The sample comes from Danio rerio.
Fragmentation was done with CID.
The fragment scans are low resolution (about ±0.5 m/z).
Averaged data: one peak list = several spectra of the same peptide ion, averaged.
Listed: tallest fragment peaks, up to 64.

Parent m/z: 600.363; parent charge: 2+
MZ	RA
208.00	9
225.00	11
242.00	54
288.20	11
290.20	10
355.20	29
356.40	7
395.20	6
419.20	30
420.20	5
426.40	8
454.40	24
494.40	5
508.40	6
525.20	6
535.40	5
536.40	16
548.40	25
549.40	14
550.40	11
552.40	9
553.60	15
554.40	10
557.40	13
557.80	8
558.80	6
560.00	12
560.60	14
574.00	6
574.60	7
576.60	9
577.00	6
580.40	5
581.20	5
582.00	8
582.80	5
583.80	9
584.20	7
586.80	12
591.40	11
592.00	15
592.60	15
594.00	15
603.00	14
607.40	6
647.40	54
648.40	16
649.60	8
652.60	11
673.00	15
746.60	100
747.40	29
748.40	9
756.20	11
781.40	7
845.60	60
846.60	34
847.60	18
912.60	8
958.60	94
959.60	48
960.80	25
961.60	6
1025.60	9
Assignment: IQLVVVEMLR (99%)
Formula: C54H98N14O14S; Theoretical neutral mass: 1198.7108 Da; Explained intensity: 65%; Bond coverage: 8 of 9
Peak identities: 242.00 [b2], 288.20 [y2], 355.20 [b3], 356.40 [b3 M+1], 419.20 [y3], 420.20 [y3 M+1], 426.40 [a4], 454.40 [b4], 535.40 [b5-H2O], 536.40 [b5-NH3], 548.40 [y4], 553.60 [b5], 591.40 [parent-H2O(2+)], 647.40 [y5], 648.40 [y5 M+1], 652.60 [b6], 746.60 [y6], 747.40 [y6 M+1], 781.40 [b7], 845.60 [y7], 846.60 [y7 M+1], 912.60 [b8], 958.60 [y8], 959.60 [y8 M+1], 1025.60 [b9]